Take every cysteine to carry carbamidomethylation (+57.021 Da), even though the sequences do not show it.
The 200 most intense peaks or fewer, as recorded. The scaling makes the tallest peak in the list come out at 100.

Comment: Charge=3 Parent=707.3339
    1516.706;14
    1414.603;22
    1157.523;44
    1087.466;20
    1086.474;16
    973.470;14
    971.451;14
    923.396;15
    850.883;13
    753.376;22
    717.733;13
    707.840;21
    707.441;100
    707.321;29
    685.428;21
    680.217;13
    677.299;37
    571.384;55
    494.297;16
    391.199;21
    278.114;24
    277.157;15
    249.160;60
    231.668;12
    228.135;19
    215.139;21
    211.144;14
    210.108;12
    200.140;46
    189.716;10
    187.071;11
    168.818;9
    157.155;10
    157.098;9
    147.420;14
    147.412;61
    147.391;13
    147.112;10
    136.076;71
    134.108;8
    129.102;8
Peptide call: IYNITTEQADSMSEDFKK
Confidence: probable
Mods: none | Elemental formula: C91H142N22O34S | Calculated monoisotopic mass: 2118.9780 Da | Precursor error: +0.9 ppm | Explained intensity: 31% | Protein match: Serine/threonine-protein kinase TOR (LOC113507623, A0A7E5WZH8) | Protein positions: 1438-1455 | Measured neutral mass: 2118.980 Da | Residues the ladder does not order: I1-Y2, I4-T6, E7-Q8, S11-M12, S13-K17
Peak assignments: y1-H2O at 129.102; imm Y at 136.076; y1 at 147.112; a2 at 249.160; b2 at 277.157; b3 at 391.199; y6 at 753.376; y8 at 971.451; y9 at 1086.474; y10 at 1157.523; y12 at 1414.603

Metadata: Species listed for the study: Spodoptera frugiperda and Trichoplusia ni. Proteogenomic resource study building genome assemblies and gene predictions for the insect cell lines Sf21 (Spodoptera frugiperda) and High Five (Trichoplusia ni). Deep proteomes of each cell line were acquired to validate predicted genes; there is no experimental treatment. Sample details: strain: High Five; material: cells; extract: tryptic peptides, high pH reversed-phase prefractionated; method: MaxQuant Andromeda peak list, HCD FTMS. Digest: trypsin. Processing: isotope clusters collapsed and converted to charge 1; other peaks left as measured.